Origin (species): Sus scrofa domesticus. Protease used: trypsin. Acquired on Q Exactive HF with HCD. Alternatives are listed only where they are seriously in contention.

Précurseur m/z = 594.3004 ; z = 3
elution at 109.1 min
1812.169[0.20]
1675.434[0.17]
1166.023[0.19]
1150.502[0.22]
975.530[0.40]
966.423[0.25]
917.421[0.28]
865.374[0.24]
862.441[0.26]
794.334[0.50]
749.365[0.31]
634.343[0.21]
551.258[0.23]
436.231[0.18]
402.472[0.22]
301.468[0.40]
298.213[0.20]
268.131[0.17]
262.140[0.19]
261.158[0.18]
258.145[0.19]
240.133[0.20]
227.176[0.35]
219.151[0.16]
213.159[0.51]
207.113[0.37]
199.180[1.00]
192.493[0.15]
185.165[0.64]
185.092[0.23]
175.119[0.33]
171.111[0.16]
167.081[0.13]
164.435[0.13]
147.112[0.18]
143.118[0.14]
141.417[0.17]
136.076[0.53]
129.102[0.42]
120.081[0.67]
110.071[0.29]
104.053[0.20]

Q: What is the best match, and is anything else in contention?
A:
1) IIAVSFPSTANEDNFR - 0.99

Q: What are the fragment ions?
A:
- 120.081: imm. F
- 175.119: y1
- 199.180: a2
- 227.176: b2
- 240.133: AVS-18 internal
- 258.145: AVS internal
- 298.213: b3
- 436.231: y3
- 551.258: y4
- 794.334: y6
- 865.374: y7
- 966.423: y8
- 1150.502: y10

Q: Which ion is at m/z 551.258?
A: The peak at m/z 551.258 comes from y4, that is, the last 4 residues (DNFR), charge 1+.